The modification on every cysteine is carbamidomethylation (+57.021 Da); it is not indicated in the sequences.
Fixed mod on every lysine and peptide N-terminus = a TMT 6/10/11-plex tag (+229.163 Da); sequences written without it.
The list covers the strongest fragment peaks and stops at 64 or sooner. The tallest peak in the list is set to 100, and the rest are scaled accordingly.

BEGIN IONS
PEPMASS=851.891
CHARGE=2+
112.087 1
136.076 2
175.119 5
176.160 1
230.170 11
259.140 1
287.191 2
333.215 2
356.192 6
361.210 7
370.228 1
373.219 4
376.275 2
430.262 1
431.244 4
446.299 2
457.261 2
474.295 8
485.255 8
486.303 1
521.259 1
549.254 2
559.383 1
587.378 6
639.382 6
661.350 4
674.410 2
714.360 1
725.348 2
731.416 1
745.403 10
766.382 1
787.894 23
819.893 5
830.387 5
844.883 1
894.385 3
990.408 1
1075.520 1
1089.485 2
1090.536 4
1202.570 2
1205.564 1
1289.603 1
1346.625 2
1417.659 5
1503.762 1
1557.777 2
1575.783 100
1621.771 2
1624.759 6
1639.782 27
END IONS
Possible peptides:
  GM(+15.99)DM(+15.99)FDCVLPTR (90%)
Modified residues: oxidation on M2 and oxidation on M4
Elemental formula: C68[13C]4H116N17[15N]O23S3
Calculated monoisotopic mass: 1701.7727 Da
Backbone bonds with an ion: 6 of 11
Order not shown by the fragments: M2-D3, M4-D6, C7-V8, P10-T11
Peak annotations: immonium R-NH3 = 112.087 | y1 = 175.119 | cleaved tag = 230.170 | y2-NH3 = 259.140 | b1 = 287.191 | y3-NH3 = 356.192 | b2-CH4SO = 370.228 | y3 = 373.219 | b3-CH4SO = 485.255 | y4 = 486.303 | a3 = 521.259 | b3 = 549.254 | y6 = 745.403 | precursor-CH4SO++ = 819.893 | b6-CH4SO = 894.385 | y9-CH4SO = 1090.536 | y10-CH4SO = 1205.564

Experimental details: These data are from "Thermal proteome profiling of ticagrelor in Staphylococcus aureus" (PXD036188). The sample originates from Staphylococcus aureus. Sample conditions: tmt mix: ticagrelor doses and temperatures (2D thermal proteome profiling). Digestion of the proteins employed trypsin. The mass spectrometer used for acquisition was Q Exactive.